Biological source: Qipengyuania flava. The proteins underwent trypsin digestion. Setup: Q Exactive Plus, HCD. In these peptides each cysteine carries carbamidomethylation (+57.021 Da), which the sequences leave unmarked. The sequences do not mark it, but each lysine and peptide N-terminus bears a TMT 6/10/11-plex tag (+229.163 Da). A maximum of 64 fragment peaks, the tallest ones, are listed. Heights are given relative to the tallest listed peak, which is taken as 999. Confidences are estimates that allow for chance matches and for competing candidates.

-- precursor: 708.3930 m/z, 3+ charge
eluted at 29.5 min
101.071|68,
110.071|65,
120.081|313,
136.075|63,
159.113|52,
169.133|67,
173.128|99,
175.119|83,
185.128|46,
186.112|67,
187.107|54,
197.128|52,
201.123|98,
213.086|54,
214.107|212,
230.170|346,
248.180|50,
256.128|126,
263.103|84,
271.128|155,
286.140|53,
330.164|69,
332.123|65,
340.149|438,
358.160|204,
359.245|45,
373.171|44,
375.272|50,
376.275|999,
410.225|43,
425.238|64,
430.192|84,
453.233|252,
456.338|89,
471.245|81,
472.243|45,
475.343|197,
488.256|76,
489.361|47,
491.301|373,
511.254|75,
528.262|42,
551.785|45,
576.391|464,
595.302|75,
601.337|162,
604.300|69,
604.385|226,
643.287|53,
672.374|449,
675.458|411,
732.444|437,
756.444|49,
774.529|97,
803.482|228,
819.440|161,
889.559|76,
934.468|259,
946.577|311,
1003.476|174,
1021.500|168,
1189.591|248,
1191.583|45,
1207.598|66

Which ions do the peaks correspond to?
120.08 -> immonium F, 159.11 -> int(SV-CO), 173.13 -> int(SI-CO), 185.13 -> int(IA), 187.11 -> int(SV), 201.12 -> int(SI), 230.17 -> tag ion, 263.10 -> int(FD), 359.25 -> y(1)-NH3, 376.28 -> y(1), 488.26 -> b(2), 491.30 -> y(2), 601.34 -> b(3), 604.39 -> y(3), 672.37 -> b(4), 732.44 -> y(5), 803.48 -> y(6), 819.44 -> b(5), 934.47 -> b(6), 1021.50 -> b(7), 1189.59 -> b(9)-H2O, 1207.60 -> b(9)

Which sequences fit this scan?
EEIAFDSVSIAGALDK
Confidence: almost certain, 99%
Other possibilities: -

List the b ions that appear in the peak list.
b2, b3, b4, b5, b6, b7 and b9.

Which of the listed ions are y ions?
y1, y2, y3, y5 and y6.